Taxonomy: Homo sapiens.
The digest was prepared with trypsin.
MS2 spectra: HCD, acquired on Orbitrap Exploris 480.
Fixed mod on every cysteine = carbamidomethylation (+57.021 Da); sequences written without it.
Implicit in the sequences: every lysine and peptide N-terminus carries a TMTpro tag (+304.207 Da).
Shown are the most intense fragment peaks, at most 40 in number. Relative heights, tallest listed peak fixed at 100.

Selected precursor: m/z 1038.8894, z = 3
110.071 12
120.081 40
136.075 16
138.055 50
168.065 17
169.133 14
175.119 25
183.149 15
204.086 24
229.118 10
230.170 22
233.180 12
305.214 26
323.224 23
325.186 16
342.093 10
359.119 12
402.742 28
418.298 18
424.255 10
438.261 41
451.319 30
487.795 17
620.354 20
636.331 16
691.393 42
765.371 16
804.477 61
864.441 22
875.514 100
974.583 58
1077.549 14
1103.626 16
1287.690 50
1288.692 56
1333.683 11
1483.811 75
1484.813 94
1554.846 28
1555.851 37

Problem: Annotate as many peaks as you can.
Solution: 175.12 [y1], 636.33 [y6], 765.37 [y7], 864.44 [y8], 1077.55 [y10], 1287.69 [y12], 1483.81 [y14], 1554.85 [y15], 418.30 [b1], 620.35 [b3], 691.39 [b4], 804.48 [b5], 875.51 [b6], 974.58 [b7], 1103.63 [b8], 1333.68 [b10], 229.12 [int. VE], 325.19 [int. PLN], 359.12 [int. DDQ], 424.26 [int. VPLN], 305.21 [cleaved tag], 1288.69 [y12 isotope], 1484.81 [y14 isotope], 1555.85 [y15 isotope]

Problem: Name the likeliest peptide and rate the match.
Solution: LSDALAVEDDQVAPVPLNVVETSSSVR
Posterior probability: 0.99

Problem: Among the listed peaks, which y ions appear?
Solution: y1, y6, y7, y8, y10, y12, y14 and y15.

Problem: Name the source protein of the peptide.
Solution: Kinectin (KTN1, Q86UP2), residues 86 to 112.

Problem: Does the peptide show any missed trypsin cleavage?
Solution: Missed sites: 0.